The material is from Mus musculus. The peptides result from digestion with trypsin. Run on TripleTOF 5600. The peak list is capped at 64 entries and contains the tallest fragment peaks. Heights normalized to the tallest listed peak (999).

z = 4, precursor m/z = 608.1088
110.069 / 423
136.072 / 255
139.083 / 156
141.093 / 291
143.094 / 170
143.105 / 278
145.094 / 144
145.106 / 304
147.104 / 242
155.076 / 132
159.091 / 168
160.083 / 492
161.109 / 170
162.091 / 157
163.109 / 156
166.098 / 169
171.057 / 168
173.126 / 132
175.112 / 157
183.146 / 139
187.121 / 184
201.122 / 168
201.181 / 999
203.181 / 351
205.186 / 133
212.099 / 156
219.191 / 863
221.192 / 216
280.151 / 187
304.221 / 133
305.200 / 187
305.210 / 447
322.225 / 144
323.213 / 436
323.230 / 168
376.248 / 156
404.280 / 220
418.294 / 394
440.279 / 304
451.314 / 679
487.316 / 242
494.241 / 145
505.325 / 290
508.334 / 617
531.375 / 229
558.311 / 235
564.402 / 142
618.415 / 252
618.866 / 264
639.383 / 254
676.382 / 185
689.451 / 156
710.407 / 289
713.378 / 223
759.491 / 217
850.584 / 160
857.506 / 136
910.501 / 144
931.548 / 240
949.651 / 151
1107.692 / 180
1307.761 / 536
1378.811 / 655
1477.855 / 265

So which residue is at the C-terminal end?
That is lysine (K).

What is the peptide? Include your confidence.
(itraq8)-K(itraq8)IGEAEAAVIEAMGK(itraq8)
Confidence: 95%

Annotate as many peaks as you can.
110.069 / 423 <none>
136.072 / 255 <none>
139.083 / 156 <none>
141.093 / 291 <none>
143.094 / 170 <none>
143.105 / 278 <none>
145.094 / 144 <none>
145.106 / 304 <none>
147.104 / 242 <none>
155.076 / 132 <none>
159.091 / 168 <none>
160.083 / 492 <none>
161.109 / 170 <none>
162.091 / 157 <none>
163.109 / 156 <none>
166.098 / 169 <none>
171.057 / 168 <none>
173.126 / 132 <none>
175.112 / 157 <none>
183.146 / 139 <none>
187.121 / 184 <none>
201.122 / 168 <none>
201.181 / 999 <none>
203.181 / 351 <none>
205.186 / 133 <none>
212.099 / 156 <none>
219.191 / 863 <none>
221.192 / 216 <none>
280.151 / 187 <none>
304.221 / 133 <none>
305.200 / 187 <none>
305.210 / 447 <tag ion>
322.225 / 144 <none>
323.213 / 436 <none>
323.230 / 168 <none>
376.248 / 156 <none>
404.280 / 220 <none>
418.294 / 394 <none>
440.279 / 304 <none>
451.314 / 679 <y(1)>
487.316 / 242 <none>
494.241 / 145 <none>
505.325 / 290 <none>
508.334 / 617 <y(2)>
531.375 / 229 <none>
558.311 / 235 <none>
564.402 / 142 <none>
618.415 / 252 <none>
618.866 / 264 <b(6)^2+>
639.383 / 254 <y(3)>
676.382 / 185 <none>
689.451 / 156 <none>
710.407 / 289 <y(4)>
713.378 / 223 <none>
759.491 / 217 <none>
850.584 / 160 <b(2)>
857.506 / 136 <none>
910.501 / 144 <none>
931.548 / 240 <none>
949.651 / 151 <none>
1107.692 / 180 <b(5)>
1307.761 / 536 <b(7)>
1378.811 / 655 <b(8)>
1477.855 / 265 <b(9)>

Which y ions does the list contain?
y1, y2, y3 and y4.

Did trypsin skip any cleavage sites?
1, on the C-terminal side of K1.

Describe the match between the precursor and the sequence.
The deviation from the calculated m/z of 608.1105 is -2.7 ppm.